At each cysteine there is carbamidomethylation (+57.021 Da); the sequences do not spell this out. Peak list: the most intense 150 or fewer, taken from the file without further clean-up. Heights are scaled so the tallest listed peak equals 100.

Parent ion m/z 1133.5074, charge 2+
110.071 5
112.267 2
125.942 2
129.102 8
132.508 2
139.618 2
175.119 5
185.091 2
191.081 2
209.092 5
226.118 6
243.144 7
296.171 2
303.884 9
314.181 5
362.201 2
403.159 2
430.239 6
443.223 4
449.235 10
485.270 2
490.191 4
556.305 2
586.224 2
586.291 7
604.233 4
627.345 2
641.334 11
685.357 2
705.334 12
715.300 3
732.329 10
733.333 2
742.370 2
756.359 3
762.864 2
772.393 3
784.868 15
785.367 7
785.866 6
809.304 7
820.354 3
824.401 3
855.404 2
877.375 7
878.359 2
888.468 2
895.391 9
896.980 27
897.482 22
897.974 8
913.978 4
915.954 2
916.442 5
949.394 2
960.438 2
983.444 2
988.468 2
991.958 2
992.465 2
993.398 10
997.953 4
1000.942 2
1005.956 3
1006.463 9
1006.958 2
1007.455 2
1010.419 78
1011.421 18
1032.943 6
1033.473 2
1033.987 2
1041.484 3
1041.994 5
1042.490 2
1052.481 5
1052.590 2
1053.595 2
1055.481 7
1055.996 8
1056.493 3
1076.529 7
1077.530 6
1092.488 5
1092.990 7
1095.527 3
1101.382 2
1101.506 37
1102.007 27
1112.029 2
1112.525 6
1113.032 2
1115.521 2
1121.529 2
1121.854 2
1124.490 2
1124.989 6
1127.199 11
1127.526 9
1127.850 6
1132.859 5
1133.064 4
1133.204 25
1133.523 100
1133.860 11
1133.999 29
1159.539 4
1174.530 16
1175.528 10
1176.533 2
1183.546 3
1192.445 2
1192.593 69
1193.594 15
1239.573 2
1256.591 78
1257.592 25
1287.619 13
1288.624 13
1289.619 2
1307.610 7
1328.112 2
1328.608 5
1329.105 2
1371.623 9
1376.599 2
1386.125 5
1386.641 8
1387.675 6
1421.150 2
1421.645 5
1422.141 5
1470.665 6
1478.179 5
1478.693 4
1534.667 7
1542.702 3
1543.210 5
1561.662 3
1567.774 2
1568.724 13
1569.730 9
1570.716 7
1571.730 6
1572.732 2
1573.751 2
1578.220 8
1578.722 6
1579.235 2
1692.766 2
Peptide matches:
- SPW(+31.99)SNKYDPPLEDGAM(+15.99)PSAR	85%
Molecular formula: C97H144N26O35S
Calculated mass: 2265.0008 Da
Mass error: -0.2 ppm
Matched intensity: 41%
Protein: F-actin-capping protein subunit beta (CAPZB, P47756)
Measured neutral mass: 2265.000 Da
Annotation:
y1: 175.119
y4: 430.239
y7: 705.334
y8: 820.354
y9: 949.394
y11: 1159.539
y12: 1256.591
y13: 1371.623
y14: 1534.667
b2: 185.091
b3: 403.159
b4: 490.191
b5: 604.233
b6: 732.329
b7: 895.391
b8: 1010.419
b13: 1561.662
y7-CH4SO: 641.334
y8-CH4SO: 756.359
y12-CH4SO: 1192.593
y12-NH3: 1239.573
y13-CH4SO: 1307.610
y18-NH3(2+): 1032.943
b5-H2O: 586.224
b6-NH3: 715.300
b7-H2O: 877.375
b7-NH3: 878.359
b8-NH3: 993.398
prec-CH4SO(2+): 1101.506
prec-H2O(2+): 1124.490
prec-NH3(2+): 1124.989
b6+i: 733.333
b8+i: 1011.421
prec-CH4SO(2+)+i: 1102.007
y12-CH4SO+i: 1193.594
y12+i: 1257.592

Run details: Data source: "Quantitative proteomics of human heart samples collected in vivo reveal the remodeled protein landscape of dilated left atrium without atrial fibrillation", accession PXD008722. The analysed material came from Homo sapiens. Recorded for this sample: material: right atrium biopsy; clinical group: mitral valve regurgitation; fraction: 8. Peptides were produced with trypsin as the protease. Peptides were fragmented with HCD and the spectra were recorded on Q Exactive.